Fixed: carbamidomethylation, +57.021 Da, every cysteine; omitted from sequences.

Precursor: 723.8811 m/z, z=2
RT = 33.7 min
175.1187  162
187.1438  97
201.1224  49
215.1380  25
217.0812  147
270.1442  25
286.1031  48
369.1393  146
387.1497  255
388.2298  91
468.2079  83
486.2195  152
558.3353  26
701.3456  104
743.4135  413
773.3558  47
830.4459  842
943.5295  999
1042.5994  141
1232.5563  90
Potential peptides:
1. TDSTVLSGQAVAAAR (99%)
Modified residues: none | Monoisotopic mass: 1445.7474 Da | Mass error: +0.2 ppm | Share of listed intensity explained: 84% | Bond coverage: 8 of 14 | Observed mass: 1445.748 Da
Peak identities:
y1	175.1187
y4	388.2298
y6	558.3353
y8	743.4135
y9	830.4459
y10	943.5295
y11	1042.5994
b2	217.0812
b3-H2O	286.1031
b4-H2O	387.1497
b5-H2O	486.2195
int. TV	201.1224

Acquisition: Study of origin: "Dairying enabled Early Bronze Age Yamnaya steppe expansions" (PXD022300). Recorded for this sample: organism: Homo sapiens; material: dental calculus (ancient). Peptides were generated by digestion with trypsin. Spectra were acquired on Q Exactive HF.